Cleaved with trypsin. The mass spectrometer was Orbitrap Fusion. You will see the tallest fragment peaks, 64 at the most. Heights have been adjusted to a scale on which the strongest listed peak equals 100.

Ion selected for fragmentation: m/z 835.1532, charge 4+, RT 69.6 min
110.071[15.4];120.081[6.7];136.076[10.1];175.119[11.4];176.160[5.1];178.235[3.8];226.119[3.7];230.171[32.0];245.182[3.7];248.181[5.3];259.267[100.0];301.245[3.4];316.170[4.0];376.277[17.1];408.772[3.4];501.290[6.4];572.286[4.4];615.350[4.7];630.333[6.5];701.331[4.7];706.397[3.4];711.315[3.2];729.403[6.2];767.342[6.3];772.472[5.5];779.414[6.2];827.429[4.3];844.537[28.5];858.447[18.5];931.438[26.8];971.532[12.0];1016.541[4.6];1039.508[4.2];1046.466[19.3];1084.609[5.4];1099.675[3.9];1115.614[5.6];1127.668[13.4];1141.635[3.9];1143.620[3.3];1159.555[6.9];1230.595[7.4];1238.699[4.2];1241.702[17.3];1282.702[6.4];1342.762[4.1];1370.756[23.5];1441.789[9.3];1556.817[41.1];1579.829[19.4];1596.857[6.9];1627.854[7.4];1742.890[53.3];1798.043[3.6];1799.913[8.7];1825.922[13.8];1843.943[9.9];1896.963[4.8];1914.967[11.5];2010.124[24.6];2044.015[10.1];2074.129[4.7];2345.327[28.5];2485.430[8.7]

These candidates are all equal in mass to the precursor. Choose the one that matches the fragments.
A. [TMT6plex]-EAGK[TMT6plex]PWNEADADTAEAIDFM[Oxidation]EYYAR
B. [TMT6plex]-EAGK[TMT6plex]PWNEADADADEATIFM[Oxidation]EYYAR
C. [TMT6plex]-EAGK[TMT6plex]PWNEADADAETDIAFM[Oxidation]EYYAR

Answer: A, [TMT6plex]-EAGK[TMT6plex]PWNEADADTAEAIDFM[Oxidation]EYYAR.

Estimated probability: 90%
Peak assignments:
* 175.119 = y1
* 572.286 = y4
* 701.331 = y5
* 844.537 = b4
* 1127.668 = b6
* 1241.702 = b7
* 1370.756 = b8
* 1441.789 = b9
* 1556.817 = b10
* 1627.854 = b11
* 1742.890 = b12
* 1843.943 = b13
* 1914.967 = b14
* 2044.015 = b15
* 931.438 = y7-CH4SO
* 1046.466 = y8-CH4SO
* 1159.555 = y9-CH4SO
* 1825.922 = b13-H2O
* 1896.963 = b14-H2O
* 1099.675 = a6
* 1342.762 = a8
* 120.081 = imm. F
* 136.076 = imm. Y
* 230.171 = tag ion